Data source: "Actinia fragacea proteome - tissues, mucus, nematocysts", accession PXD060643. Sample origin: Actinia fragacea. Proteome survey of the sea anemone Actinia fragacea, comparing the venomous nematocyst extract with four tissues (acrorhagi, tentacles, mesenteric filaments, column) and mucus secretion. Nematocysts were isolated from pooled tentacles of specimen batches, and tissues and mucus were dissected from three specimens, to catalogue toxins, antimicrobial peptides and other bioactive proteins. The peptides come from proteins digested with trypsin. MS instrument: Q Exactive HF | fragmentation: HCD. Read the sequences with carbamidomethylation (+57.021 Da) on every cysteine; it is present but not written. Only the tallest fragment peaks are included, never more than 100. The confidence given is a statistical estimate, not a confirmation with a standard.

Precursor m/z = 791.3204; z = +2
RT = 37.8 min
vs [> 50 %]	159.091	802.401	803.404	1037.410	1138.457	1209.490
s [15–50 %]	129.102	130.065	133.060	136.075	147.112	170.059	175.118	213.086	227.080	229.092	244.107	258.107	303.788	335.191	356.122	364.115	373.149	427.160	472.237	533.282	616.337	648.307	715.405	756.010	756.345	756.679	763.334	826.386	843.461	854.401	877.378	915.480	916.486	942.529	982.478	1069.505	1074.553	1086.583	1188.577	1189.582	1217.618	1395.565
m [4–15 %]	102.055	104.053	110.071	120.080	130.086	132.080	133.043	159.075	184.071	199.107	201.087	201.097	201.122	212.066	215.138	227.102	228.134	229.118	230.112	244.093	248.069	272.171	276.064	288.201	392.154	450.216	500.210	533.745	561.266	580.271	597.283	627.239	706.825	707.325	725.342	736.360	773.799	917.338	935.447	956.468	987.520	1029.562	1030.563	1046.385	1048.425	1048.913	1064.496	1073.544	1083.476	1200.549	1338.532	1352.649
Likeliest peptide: WGEATCNDDNMLR 0.99
Molecular formula: C63H96N20O24S2
Monoisotopic mass: 1580.6348 Da
Cleavages seen: 11 of 12
Neutral mass: 1580.626 Da
Order not shown by the fragments: N10-M11
Fragment annotation:
102.055	Imm-E
104.053	Imm-M
133.043	Imm-C(cam)
159.091	Imm-W
175.118	y1
244.107	b2
258.107	GEA internal
288.201	y2
373.149	b3
533.282	y4
648.307	y5
763.334	y6
877.378	y7
1037.410	y8
1138.457	y9
1209.490	y10
1338.532	y11
1395.565	y12